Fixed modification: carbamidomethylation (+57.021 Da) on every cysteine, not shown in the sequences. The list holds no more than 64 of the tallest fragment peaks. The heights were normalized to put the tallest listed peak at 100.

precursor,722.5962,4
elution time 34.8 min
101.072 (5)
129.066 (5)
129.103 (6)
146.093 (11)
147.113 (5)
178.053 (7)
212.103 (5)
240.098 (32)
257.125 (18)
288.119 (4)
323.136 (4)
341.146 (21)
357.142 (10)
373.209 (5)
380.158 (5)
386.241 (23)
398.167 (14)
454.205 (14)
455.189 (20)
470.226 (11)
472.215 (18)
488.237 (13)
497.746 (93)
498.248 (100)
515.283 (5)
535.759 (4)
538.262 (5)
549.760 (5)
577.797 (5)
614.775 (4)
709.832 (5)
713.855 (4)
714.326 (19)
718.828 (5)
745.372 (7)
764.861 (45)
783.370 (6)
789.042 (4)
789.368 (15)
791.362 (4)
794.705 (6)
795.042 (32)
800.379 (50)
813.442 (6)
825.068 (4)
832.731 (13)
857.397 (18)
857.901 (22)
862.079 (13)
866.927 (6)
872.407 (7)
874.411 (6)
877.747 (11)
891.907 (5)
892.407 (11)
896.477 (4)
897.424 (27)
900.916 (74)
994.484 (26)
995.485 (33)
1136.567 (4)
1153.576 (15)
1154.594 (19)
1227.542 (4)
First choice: DN[Deamidated]LKADTSLKSNASTLESHETEEPAAK (0.80) / DNLKADTSLKSNASTLESHETEEPAAK isolated at M+1 (0.10)
The extra dalton could be deamidation or an isotope peak.
Protein: tRNA (adenine(58)-N(1))-methyltransferase non-catalytic subunit TRM6 (TRMT6, Q9UJA5); Location: 462-488; Measured neutral mass: 2886.356 Da
Peak assignments, taking the likeliest candidate:
- y17++, 900.92
- y15++, 800.38
- y14++, 764.86
- y4, 386.24
- y16++ 13C, 857.90
- int(SHET), 455.19
- y16++, 857.40
- y17-NH3++, 892.41
- y7, 745.37
- y8, 874.41
- y1-H2O, 129.10
- y5, 515.28
- y1, 147.11
- y10++, 549.76
- y17-H2O++, 891.91
- int(ASTL), 373.21
- int(ADT), 288.12
- y11, 1227.54

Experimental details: Organism of origin: Homo sapiens. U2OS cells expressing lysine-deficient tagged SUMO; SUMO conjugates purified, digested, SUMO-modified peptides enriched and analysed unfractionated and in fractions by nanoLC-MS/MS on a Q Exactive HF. Conditions of this sample: strain: U2OS; material: cells; method: Q Exactive HF; fraction: F1. Tandem mass spectra were obtained by HCD.